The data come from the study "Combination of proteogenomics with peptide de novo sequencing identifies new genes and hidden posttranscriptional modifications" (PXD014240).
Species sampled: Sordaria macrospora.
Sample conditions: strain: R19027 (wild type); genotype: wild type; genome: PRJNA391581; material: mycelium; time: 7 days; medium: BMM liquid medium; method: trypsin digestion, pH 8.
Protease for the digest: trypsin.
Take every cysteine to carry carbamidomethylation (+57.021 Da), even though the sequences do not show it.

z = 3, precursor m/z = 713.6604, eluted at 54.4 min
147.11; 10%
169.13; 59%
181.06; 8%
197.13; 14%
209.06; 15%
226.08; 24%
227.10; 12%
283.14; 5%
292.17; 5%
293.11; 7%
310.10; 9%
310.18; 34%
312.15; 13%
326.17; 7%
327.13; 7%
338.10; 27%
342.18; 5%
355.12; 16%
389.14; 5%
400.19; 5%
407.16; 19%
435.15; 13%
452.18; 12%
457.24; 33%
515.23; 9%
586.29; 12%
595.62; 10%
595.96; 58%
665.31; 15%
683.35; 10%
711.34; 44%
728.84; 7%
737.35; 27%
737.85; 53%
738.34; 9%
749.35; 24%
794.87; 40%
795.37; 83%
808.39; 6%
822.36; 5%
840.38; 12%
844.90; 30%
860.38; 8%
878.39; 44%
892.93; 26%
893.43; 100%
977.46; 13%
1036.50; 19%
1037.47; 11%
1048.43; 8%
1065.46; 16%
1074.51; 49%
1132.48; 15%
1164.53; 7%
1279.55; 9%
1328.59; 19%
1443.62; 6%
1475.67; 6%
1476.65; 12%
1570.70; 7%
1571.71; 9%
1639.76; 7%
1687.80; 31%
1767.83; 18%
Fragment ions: 310.18 y2 +YK; 457.24 y3 +F; 586.29 y4 +E; 749.35 y5 +Y; 878.39 y6 +E; 977.46 y7 +V; 1074.51 y8 +P; 737.35 y11^2 +NRE; 794.87 y12^2 +D; 1687.80 y13 +V; 892.93 y14^2 +P; 595.62 y14^3; 226.08 b2 +(-17.03)-QN; 355.12 b3 +E; 452.18 b4 +P; 1065.46 b9; 292.17 y2-H2O; 860.38 y6-H2O; 728.84 y11-NH3^2; 1570.70 y12-H2O; 1571.71 y12-NH3; 1767.83 y14-NH3; 209.06 b2-NH3; 338.10 b3-NH3; 435.15 b4-NH3; 1048.43 b9-NH3; 327.13 a3; 169.13 internal PV-CO; 197.13 internal PV; 227.10 internal EP; 293.11 internal EY; 312.15 internal PVD; 326.17 internal EPV; 400.19 internal NRE; 711.34 internal PVDNRE
Rank 1: (-17.03)-QNEPVDNREPVEYEFYK [confident]
Monoisotopic mass: 2137.9593 Da
Mass error: +0.0 ppm
Cleavages seen: 12 of 16
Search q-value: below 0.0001
Source protein: Actin-like ATPase domain-containing protein (SMACR_05288, A0A8S8ZKZ6)
Species: Sordaria macrospora
Observed mass: 2137.959 Da
Order taken from the database: Q1-N2, N7-E9, Y16-K17